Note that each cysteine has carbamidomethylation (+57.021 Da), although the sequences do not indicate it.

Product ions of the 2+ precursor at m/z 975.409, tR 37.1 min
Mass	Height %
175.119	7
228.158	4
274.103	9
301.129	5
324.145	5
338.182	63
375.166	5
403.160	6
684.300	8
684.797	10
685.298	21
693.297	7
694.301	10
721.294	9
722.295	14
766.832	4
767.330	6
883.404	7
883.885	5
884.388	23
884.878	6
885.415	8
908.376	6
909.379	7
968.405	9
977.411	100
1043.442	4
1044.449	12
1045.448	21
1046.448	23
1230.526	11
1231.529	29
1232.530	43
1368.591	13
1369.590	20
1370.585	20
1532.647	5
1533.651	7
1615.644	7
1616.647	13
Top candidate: ADSFYHWCSLTEDYR
Confidence: 99%
Protein's organism: Equus caballus; Precursor neutral mass: 1948.803 Da
Fragment assignments:
175.119: y1+
338.182: y2+
883.404: y7+
1043.442: y8+
274.103: b3+
721.294: b6+
403.160: b4-H2O+
693.297: a6+

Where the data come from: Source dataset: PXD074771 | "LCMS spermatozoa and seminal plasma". Species of origin: Equus caballus. Conditions of this sample: material: spermatozoa (semen pellet). Cleavage enzyme: trypsin. Spectra were recorded on Q Exactive HF using HCD fragmentation.